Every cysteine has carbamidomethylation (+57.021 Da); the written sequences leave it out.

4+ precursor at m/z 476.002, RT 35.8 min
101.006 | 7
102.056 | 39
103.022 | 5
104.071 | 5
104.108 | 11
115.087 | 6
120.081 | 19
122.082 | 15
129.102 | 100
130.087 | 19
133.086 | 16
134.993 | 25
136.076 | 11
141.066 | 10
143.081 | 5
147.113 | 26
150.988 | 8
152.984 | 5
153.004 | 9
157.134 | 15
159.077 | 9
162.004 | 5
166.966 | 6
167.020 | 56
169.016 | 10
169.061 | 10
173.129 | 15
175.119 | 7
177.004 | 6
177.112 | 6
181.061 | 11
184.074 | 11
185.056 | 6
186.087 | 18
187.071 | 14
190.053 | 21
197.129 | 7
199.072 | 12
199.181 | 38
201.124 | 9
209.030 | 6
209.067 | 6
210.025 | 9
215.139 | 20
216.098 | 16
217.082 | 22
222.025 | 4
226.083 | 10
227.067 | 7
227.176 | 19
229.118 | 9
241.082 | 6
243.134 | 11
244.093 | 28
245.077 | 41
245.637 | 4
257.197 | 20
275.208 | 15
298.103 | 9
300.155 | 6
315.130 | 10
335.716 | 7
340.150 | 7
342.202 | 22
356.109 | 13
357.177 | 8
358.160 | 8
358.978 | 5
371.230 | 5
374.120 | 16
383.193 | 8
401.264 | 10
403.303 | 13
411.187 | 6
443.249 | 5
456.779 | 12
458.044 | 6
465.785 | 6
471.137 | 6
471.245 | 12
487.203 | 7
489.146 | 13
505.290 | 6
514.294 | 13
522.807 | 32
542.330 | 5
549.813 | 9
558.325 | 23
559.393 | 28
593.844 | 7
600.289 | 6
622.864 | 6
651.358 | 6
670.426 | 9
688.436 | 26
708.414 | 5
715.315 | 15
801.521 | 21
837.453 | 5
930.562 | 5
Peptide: LLDEEDAANELEGVKKK
Certainty: 99%
Alternatives: none found
Chemical formula: C81H137N21O31 | Share of listed intensity explained: 49% | Order taken from the database: G13-V14
Fragment matches:
y1-18	129.102
imm E	102.056
a2	199.181
y9^2	522.807
y5	559.393
y6	688.436
y1	147.113
y10^2	558.325
b3	342.202
y7	801.521
y2-18	257.197
b2	227.176
y1-17	130.087
int DEE	374.120
y2	275.208
b6	715.315
y9-17^2	514.294
int DEE-18	356.109
int DEED	489.146
y3	403.303
b4	471.245
y8-18^2	456.779
int ANE	315.130
y7^2	401.264
y6-18	670.426
y10-17^2	549.813
int NEL	357.177
int LDE	358.160
y11^2	593.844
int LDEE	487.203
int LDE-18	340.150
y6-18^2	335.716
int LEG	300.155
y8^2	465.785
b5	600.289
y12^2	651.358
y8	930.562
a4	443.249

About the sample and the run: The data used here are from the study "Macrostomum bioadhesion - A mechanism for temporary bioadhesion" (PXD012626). Sample species: Macrostomum lignano. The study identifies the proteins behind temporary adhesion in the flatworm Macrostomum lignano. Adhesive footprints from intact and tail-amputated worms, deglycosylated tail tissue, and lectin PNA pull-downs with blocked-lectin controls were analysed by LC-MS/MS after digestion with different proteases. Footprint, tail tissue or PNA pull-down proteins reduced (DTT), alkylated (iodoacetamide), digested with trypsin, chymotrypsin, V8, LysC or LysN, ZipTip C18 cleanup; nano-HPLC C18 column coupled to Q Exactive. Experimental condition: strain: DV1. Protein cleavage by trypsin. Acquisition: HCD on Q Exactive.